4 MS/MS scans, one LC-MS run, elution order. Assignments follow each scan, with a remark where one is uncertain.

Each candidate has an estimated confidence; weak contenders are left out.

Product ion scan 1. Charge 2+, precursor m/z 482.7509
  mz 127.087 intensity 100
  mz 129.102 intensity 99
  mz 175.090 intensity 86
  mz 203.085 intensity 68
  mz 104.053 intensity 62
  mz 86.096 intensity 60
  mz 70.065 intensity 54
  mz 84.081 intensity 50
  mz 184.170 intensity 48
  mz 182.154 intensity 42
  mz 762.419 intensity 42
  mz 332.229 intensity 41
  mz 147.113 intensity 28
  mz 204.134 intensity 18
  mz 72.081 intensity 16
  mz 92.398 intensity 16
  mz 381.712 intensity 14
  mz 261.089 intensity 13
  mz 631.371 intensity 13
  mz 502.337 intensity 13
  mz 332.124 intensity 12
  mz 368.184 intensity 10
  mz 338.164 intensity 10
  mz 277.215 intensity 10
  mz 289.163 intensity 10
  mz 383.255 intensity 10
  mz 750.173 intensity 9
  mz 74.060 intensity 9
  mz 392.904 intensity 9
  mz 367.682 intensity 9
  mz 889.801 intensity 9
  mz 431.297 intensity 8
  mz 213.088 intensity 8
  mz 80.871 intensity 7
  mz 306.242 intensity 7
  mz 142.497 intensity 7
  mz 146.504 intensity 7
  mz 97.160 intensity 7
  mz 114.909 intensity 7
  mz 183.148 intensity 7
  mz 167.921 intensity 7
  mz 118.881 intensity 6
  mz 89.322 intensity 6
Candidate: AMMEAVK[Carbamidomethyl]K 75%; something else 25%
Neutral mass: 963.487 Da
Ions assigned:
y1 147.11
y2 332.23
y3 431.30
y4 502.34
y5 631.37
y6 762.42
y6²⁺ 381.71
b2 203.09
y1-H2O 129.10
a2 175.09
Imm-V 72.08
Imm-K-NH3 84.08
Imm-M 104.05

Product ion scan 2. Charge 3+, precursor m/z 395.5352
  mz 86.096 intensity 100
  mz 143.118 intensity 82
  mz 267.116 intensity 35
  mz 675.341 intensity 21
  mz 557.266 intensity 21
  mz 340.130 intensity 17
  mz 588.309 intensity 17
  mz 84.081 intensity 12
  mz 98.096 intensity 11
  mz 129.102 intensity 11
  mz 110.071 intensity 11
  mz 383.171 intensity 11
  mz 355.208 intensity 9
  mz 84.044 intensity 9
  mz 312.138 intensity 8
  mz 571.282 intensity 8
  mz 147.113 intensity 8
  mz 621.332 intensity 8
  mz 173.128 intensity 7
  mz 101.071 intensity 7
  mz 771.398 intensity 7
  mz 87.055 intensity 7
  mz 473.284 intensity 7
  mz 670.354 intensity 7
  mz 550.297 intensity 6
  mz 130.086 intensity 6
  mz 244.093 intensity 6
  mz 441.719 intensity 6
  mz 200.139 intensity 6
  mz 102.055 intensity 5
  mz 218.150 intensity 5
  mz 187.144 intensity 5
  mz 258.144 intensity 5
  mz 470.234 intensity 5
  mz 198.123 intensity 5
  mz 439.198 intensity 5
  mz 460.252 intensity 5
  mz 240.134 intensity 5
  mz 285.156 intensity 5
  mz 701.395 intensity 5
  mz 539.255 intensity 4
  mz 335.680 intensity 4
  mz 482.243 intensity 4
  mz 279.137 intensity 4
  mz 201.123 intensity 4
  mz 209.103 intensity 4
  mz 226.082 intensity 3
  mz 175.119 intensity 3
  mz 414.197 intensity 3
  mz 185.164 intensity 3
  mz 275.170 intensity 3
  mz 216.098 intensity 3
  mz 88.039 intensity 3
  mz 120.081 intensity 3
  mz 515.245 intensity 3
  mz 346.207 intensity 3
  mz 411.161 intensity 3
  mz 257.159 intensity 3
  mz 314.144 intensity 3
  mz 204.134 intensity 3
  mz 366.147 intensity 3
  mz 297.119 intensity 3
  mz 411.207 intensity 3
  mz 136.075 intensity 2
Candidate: [Carbamidomethyl]-LNETLSDHAK 75%; something else 25%
Neutral mass: 1183.584 Da
Ions assigned:
y1 147.11
y2 218.15
y3 355.21
y4 470.23
y5 557.27
y5²⁺ 279.14
y6 670.35
y6²⁺ 335.68
y7 771.40
b2 285.16
b3 414.20
b4 515.25
y1-H2O 129.10
y1-NH3 130.09
y2-H2O 200.14
y2-NH3 201.12
y5-H2O 539.26
y8-H2O²⁺ 441.72
a1 143.12
a2 257.16
int. HA 209.10
int. NE-CO 216.10
int. NE-H2O 226.08
int. NE 244.09
int. SDHA 411.16
Imm-E-H2O 84.04
Imm-K-NH3 84.08
Imm-L/I 86.10
Imm-N 87.06
Imm-D 88.04
Imm-E 102.06
Imm-H 110.07

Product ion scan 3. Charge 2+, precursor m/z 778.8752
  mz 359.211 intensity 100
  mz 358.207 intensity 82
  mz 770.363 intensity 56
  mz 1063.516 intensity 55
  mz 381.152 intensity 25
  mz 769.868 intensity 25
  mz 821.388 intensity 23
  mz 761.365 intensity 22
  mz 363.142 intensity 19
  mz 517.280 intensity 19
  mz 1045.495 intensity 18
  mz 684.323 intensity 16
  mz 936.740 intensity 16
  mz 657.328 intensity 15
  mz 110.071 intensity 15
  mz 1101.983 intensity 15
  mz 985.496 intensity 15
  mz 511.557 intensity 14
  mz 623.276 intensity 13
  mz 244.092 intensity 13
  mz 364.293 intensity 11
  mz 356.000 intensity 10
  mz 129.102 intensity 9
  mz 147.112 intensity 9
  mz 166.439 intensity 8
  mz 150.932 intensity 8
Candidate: ENHLEIHVH[Carbamidomethyl]DEK 45%; ENHLEIHVHDE[Carbamidomethyl]K 15%; ENHLEIHVHD[Carbamidomethyl]EK 10%; something else 30%
Positional isomers that this scan does not fully resolve.
Neutral mass: 1555.736 Da
Ions assigned (best match):
y1 147.11
y5 684.32
y6 821.39
y8 1063.52
y10²⁺ 657.33
b2 244.09
b3 381.15
b5 623.28
y1-H2O 129.10
y8-H2O 1045.50
b3-H2O 363.14
prec-H2O²⁺ 769.87
prec-NH3²⁺ 770.36
Imm-H 110.07

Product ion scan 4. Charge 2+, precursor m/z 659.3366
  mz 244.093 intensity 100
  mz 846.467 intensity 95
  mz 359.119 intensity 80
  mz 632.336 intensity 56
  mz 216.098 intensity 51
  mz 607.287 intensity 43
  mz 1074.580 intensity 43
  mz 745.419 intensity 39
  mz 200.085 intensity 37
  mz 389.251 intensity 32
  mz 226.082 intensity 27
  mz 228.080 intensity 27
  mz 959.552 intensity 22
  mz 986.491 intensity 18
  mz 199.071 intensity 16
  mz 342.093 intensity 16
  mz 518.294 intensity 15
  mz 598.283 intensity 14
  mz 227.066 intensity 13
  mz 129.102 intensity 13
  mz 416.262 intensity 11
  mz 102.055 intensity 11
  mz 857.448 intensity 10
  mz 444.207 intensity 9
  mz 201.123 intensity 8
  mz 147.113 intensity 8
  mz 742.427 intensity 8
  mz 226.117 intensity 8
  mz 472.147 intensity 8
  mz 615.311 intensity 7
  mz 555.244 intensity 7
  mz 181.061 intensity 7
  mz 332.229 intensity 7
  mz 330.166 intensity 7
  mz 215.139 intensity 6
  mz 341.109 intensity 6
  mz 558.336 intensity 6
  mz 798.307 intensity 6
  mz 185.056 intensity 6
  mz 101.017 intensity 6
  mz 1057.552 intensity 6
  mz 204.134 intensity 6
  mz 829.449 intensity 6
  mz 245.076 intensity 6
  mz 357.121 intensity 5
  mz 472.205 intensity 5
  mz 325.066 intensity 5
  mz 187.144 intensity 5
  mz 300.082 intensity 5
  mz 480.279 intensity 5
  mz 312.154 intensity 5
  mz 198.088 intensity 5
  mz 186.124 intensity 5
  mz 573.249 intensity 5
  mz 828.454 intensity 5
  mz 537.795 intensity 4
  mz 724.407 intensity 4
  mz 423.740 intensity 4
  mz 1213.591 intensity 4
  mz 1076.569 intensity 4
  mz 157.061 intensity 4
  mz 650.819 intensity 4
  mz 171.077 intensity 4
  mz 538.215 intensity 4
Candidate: NEDITINEGK[Carbamidomethyl]K 70%; something else 30%
Neutral mass: 1316.659 Da
Ions assigned:
y1 147.11
y2 332.23
y3 389.25
y4 518.29
y5 632.34
y6 745.42
y7 846.47
y7²⁺ 423.74
y8 959.55
y8²⁺ 480.28
y9 1074.58
y9²⁺ 537.80
b2 244.09
b3 359.12
b4 472.21
b5 573.25
y1-H2O 129.10
y5-NH3 615.31
y7-H2O 828.45
y9-NH3 1057.55
b2-H2O 226.08
b2-NH3 227.07
b3-H2O 341.11
b3-NH3 342.09
b5-H2O 555.24
a2 216.10
a4 444.21
prec-NH3²⁺ 650.82
int. IT-CO 187.14
int. IT 215.14
int. ED 245.08
int. DIT-H2O 312.15
int. DIT 330.17
Imm-E 102.06

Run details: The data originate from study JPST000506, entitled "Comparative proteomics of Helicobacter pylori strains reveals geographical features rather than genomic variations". Digestion protease: trypsin.